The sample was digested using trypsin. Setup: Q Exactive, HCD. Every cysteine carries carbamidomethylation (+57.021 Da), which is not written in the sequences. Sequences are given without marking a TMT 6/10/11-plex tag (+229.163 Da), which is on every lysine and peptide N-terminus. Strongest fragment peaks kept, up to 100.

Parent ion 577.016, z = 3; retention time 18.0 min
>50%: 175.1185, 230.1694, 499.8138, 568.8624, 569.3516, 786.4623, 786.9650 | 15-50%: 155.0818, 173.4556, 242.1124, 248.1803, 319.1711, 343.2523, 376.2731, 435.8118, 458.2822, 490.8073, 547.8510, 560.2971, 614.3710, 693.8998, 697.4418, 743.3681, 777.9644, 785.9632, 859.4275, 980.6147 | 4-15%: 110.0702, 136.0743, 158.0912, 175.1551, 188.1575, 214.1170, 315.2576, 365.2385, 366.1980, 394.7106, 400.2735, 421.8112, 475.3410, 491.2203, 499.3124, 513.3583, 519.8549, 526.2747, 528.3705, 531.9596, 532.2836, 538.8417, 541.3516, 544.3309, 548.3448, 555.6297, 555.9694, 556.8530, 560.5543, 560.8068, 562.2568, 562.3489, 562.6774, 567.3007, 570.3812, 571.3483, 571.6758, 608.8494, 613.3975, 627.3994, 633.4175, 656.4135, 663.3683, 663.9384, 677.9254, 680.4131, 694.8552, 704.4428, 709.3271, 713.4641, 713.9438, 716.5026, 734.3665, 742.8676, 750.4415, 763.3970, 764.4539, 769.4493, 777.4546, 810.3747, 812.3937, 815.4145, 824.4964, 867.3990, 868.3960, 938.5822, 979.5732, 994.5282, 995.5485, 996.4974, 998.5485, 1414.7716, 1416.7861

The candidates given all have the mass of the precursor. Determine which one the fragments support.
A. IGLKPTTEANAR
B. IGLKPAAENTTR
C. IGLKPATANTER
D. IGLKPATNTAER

Answer: D
b and y ion matches: 9 for A, 10 for B, 11 for C and 13 for D.

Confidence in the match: 0.99
Marked peaks: y1 175.1185, cleaved tag 230.1694, y8 859.4275, b4(2+) 435.8118, y11(2+) 693.8998, b11(2+) 777.9644, b1 343.2523, a1 315.2576, b8(2+) 627.3994, parent-17(3+) 571.3483, b7(2+) 570.3812, b9(2+) 677.9254, b10-18(2+) 704.4428, b6(2+) 519.8549, y1-17 158.0912, y9(2+) 608.8494, b3 513.3583, GLK internal 528.3705, b2 400.2735, b11-17(2+) 769.4493